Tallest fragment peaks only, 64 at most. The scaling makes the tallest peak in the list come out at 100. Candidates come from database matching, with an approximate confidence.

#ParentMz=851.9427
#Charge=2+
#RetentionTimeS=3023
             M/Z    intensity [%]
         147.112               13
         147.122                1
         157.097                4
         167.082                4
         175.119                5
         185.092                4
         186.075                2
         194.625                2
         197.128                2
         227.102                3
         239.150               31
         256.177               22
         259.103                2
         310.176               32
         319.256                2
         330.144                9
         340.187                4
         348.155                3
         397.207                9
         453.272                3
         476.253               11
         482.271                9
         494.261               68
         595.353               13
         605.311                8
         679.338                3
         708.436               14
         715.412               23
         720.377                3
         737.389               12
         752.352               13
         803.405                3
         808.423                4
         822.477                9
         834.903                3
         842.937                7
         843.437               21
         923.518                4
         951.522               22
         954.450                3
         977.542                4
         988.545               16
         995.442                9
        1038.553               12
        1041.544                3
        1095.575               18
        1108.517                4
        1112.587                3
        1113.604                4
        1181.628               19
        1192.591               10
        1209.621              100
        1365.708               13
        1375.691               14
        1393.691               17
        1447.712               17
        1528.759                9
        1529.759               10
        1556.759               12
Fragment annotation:
147.11 → y(1)+
310.18 → y(2)+
397.21 → y(3)+
494.26 → y(4)+
752.35 → y(7)+
995.44 → y(9)+
1108.52 → y(10)+
1447.71 → y(13)+
256.18 → b(2)+
482.27 → b(4)+
595.35 → b(5)+
708.44 → b(6)+
822.48 → b(7)+
951.52 → b(8)+
1038.55 → b(9)+
1095.58 → b(10)+
1209.62 → b(11)+
605.31 → b(11)++
1393.69 → b(13)+
1556.76 → b(14)+
476.25 → y(4)-H2O+
239.15 → b(2)-NH3+
1192.59 → b(11)-NH3+
1375.69 → b(13)-H2O+
1181.63 → a(11)+
1365.71 → a(13)+
842.94 → precursor-H2O++
843.44 → precursor-NH3++
157.10 → int. PS-CO
167.08 → int. PS-H2O
185.09 → int. PS
227.10 → int. PE
259.10 → int. SGN
330.14 → int. PSY-H2O
340.19 → int. PEI
348.16 → int. PSY
453.27 → int. PEII
Suggested sequence: VRPEIINESGNPSYK
Estimated confidence: high, 99%
Next best: none
Mods: none; Formula: C74H119N21O25; Calculated mass: 1701.8686 Da; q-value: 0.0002; Source protein: Thioredoxin domain-containing protein 12 (Txndc12, Q498E0); Residues: 122-136; Species: Rattus norvegicus; Precursor neutral mass: 1701.871 Da; Order taken from the database: V1-R2, P3-E4

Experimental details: The sample was prepared from Rattus norvegicus. Recorded for this sample: material: beta cell line (insulinoma cells); extract: anti-FLAG co-immunoprecipitate, on-bead tryptic digest. Proteolysis was carried out with trypsin. Acquired on Q Exactive with HCD.